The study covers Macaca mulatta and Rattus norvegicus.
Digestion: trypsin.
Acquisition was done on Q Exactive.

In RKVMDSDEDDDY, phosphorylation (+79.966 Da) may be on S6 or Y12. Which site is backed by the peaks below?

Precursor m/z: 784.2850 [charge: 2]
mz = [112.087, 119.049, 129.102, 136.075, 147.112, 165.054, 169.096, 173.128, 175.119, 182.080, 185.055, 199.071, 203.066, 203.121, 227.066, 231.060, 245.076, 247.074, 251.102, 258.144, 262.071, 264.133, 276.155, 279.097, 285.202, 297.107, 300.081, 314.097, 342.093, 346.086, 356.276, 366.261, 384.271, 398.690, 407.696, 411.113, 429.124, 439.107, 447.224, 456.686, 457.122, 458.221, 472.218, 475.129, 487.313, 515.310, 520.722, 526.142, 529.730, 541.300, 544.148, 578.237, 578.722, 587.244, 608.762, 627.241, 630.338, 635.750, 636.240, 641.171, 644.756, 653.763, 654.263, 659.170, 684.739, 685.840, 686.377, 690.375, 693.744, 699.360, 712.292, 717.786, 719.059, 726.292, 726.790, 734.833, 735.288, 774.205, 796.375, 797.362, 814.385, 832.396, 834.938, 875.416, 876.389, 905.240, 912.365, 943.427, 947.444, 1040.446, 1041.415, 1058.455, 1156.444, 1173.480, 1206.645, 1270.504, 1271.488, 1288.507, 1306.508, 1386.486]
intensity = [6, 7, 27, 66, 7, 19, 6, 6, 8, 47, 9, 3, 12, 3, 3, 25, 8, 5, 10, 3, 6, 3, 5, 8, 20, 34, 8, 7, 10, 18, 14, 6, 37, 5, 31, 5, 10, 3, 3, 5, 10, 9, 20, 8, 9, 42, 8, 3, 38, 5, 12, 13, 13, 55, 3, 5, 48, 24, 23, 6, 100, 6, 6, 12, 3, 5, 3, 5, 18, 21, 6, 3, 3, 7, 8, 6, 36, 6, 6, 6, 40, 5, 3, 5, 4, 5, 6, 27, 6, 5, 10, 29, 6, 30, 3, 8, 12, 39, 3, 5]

Supporting ion data: y1 at 182.080, y2 at 297.107 and b10(2+) at 636.240. Fit: S6, not Y12. The site is S6, that is, RKVMDS[+79.9663]DEDDDY.

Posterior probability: 0.99
Fragment assignments:
182.080,y1
297.107,y2
285.202,b2
384.271,b3
515.310,b4
630.338,b5
912.365,b7
456.686,b7(2+)
1041.415,b8
1156.444,b9
578.722,b9(2+)
636.240,b10(2+)
1386.486,b11
693.744,b11(2+)
279.097,y2-18
366.261,b3-18
699.360,b6-98
814.385,b7-98
407.696,b7-98(2+)
943.427,b8-98
472.218,b8-98(2+)
1058.455,b9-98
529.730,b9-98(2+)
1173.480,b10-98
587.244,b10-98(2+)
1288.507,b11-98
644.756,b11-98(2+)
684.739,b11-18(2+)
356.276,a3
487.313,a4
735.288,p-98(2+)
203.066,int DD-28
227.066,int DE-18
231.060,int DD
245.076,int DE
247.074,int MD
346.086,int DDD
475.129,int DEDD
112.087,immonium R-17
136.075,immonium Y